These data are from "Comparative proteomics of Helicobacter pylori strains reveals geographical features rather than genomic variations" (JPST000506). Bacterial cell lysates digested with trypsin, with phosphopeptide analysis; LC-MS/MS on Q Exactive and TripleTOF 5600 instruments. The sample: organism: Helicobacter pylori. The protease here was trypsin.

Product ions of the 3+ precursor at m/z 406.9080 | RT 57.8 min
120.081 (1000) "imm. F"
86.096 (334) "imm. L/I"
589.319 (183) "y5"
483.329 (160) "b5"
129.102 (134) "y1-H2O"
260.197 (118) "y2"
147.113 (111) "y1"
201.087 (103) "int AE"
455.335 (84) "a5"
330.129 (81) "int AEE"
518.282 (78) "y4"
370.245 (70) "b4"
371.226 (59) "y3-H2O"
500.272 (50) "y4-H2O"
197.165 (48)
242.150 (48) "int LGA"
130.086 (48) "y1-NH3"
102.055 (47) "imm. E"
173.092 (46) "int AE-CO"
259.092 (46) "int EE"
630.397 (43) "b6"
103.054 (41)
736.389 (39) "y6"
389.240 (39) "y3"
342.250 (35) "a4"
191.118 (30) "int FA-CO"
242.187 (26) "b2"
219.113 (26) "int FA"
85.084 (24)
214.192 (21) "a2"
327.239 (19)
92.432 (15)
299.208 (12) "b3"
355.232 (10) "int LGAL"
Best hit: KLGALFAEELK (prob. 99%)
Molecular formula: C57H95N13O16; Theoretical neutral mass: 1217.7020 Da; Backbone bonds with an ion: 9 of 10; Protein: Large ribosomal subunit protein uL18 (rplR, P56043); Position in protein: 75-85; Organism: Helicobacter pylori; Observed mass: 1217.702 Da